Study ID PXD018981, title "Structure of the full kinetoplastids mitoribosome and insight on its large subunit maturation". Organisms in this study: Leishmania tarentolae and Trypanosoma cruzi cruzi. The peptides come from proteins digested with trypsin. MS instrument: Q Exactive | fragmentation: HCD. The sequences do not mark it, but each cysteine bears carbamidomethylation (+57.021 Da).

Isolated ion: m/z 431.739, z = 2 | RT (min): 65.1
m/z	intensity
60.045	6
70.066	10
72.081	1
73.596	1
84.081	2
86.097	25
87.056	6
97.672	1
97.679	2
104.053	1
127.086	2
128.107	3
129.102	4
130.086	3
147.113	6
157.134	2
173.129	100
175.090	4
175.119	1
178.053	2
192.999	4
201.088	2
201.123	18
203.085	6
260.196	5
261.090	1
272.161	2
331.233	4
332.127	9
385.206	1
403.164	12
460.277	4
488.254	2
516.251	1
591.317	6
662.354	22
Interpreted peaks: [(173.129, "a2"), (86.097, "immonium L/I"), (662.354, "y6"), (201.123, "b2"), (403.164, "int. AMEA"), (332.127, "int. AME"), (203.085, "int. AM"), (147.113, "y1"), (60.045, "a1"), (591.317, "y5"), (260.196, "y2"), (460.277, "y4"), (129.102, "y1-18"), (331.233, "y3"), (175.090, "int. AM-28"), (130.086, "y1-17"), (201.088, "int. EA"), (84.081, "immonium K-17"), (272.161, "b3"), (104.053, "immonium M"), (261.090, "int. ME")]
Top candidate: SLAMEAIK
Conf.: high
Bond coverage: 6 of 7
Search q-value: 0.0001
From protein: Uncharacterized protein (LtaPh_2005800, A0A640KL05)
Organism: Leishmania tarentolae
Neutral mass: 861.463 Da